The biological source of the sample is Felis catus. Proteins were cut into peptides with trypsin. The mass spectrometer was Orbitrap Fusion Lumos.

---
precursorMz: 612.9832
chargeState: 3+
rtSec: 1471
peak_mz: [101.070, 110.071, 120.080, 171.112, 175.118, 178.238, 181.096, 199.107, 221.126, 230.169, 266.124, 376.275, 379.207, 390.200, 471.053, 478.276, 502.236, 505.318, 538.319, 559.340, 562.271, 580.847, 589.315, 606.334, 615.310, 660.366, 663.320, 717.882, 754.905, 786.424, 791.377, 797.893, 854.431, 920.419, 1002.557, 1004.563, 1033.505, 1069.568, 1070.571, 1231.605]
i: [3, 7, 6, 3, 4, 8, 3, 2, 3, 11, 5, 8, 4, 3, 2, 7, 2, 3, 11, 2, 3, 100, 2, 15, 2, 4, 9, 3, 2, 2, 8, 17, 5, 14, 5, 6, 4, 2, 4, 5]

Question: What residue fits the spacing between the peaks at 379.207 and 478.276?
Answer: A residue mass of 99.068, that of valine (V), matches the observed gap of 99.069.

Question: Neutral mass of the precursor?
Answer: The expression (m/z − 1.00728) × 3 evaluates to 1835.928 Da.

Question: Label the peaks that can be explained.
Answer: Q immonium = 101.070, H immonium = 110.071, y1 = 175.118, b2 = 266.124, b3 = 379.207, b4 = 478.276, y4 = 562.271, b5 = 606.334, y5 = 663.320, y6 = 791.377, y7 = 920.419, y8 = 1033.505, y10 = 1231.605

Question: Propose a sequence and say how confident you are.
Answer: HQLVQPTLEQTSYHR (confidence 99%)

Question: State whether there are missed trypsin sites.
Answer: The peptide contains none.

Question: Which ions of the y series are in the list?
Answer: y1, y4, y5, y6, y7, y8 and y10.

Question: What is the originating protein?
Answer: Amine oxidase (AOC1, A0ABI7XRB1), residues 552 to 566.

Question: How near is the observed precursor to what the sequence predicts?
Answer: We calculate m/z 612.9832, so the error is 0.0 ppm.